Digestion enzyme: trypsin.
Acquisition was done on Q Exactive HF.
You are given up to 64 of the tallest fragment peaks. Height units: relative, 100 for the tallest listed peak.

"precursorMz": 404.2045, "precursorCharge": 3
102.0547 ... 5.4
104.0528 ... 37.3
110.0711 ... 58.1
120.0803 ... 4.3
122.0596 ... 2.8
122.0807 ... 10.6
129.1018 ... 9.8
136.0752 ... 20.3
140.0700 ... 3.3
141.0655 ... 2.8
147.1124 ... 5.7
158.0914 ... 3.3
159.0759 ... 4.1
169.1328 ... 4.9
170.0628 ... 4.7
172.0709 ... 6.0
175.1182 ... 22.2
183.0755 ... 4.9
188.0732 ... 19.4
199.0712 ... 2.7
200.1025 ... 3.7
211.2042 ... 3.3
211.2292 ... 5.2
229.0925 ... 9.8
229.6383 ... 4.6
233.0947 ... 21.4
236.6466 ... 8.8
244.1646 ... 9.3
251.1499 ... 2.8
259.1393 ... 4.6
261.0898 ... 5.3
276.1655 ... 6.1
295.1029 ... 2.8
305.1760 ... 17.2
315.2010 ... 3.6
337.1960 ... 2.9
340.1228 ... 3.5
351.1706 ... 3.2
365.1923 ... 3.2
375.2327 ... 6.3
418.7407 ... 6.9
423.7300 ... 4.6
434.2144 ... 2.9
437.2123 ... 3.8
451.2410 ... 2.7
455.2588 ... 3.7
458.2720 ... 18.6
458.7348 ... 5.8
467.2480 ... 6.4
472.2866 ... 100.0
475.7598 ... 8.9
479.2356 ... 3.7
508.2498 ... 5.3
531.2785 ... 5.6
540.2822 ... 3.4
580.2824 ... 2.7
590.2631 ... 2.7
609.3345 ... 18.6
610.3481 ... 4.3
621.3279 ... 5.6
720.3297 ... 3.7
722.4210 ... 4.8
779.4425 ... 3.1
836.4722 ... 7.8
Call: MENGGLHPVTR
ID confidence: almost certain
Modifications: none | Molecular formula: C50H83N17O16S | Calculated monoisotopic mass: 1209.5924 Da | Precursor mass error: -0.6 ppm | Backbone bonds with an ion: 10 of 10 | Measured neutral mass: 1209.592 Da | Order not fixed by the main ion series: none
Peaks accounted for:
mz,ion
175.1182,y1+
276.1655,y2+
375.2327,y3+
472.2866,y4+
236.6466,y4++
305.1760,y5++
722.4210,y6+
779.4425,y7+
836.4722,y8+
418.7407,y8++
475.7598,y9++
540.2822,y10++
261.0898,b2+
158.0914,y1-NH3+
259.1393,y2-NH3+
455.2588,y4-NH3+
467.2480,y9-NH3++
531.2785,y10-H2O++
233.0947,a2+
172.0709,internal NG
229.0925,internal NGG
251.1499,internal LH
365.1923,internal GGLH
102.0547,immonium E
104.0528,immonium M
110.0711,immonium H